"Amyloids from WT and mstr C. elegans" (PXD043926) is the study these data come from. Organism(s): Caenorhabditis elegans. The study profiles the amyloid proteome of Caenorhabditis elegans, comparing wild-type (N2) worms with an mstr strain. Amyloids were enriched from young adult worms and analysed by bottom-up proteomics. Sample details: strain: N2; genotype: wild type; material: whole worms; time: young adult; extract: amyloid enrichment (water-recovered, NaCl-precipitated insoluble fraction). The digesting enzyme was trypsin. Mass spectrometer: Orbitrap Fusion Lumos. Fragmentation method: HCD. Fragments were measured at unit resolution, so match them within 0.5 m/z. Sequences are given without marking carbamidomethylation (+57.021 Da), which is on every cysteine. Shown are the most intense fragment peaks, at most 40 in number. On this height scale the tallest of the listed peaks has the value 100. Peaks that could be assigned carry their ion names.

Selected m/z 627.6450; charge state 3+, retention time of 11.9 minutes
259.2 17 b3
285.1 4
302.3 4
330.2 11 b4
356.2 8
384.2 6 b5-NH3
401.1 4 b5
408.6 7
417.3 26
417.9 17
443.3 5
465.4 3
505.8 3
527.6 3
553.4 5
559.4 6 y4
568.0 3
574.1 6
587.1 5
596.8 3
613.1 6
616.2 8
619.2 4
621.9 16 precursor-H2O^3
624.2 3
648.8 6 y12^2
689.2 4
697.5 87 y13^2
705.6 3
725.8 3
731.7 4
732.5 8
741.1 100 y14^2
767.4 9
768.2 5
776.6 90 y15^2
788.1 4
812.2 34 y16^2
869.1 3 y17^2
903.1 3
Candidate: SGNAASPSSSAYKGGEVRR (0.90)
Monoisotopic mass: 1879.9137 Da
Precursor error: -0.3 ppm
Bonds covered: 7 of 18
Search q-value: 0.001
Source protein: Peptidase M16 N-terminal domain-containing protein (ucr-2.2, Q22370)
Protein's organism: Caenorhabditis elegans
Observed mass: 1879.913 Da